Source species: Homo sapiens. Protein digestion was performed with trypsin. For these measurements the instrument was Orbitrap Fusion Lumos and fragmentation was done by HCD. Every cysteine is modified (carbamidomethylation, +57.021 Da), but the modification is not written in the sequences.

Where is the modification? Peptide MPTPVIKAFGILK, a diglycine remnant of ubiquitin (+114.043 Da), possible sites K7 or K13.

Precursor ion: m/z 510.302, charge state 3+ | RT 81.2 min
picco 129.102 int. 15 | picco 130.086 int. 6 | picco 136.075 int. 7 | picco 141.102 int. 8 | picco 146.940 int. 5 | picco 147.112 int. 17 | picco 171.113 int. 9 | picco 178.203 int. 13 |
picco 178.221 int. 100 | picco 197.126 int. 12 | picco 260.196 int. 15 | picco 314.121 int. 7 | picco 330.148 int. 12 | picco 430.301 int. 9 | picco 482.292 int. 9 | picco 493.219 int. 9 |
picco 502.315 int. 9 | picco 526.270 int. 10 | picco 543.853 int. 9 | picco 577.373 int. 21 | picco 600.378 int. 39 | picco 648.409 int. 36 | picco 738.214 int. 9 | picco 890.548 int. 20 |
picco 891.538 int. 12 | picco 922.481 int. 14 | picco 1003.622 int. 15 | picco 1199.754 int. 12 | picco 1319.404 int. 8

Supporting ion data: y1 at 147.112, y5 at 577.373 and y6 at 648.409. Fit: K7, not K13. Site: K7. Peptide: MPTPVIK[GG]AFGILK.

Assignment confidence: almost certain
Peak assignments:
147.112 → y1
260.196 → y2
430.301 → y4
577.373 → y5
648.409 → y6
890.548 → y7
1003.622 → y8
502.315 → y8²⁺
1199.754 → y10
600.378 → y10²⁺
330.148 → b3
526.270 → b5
129.102 → y1-H2O
130.086 → y1-NH3
171.113 → GI internal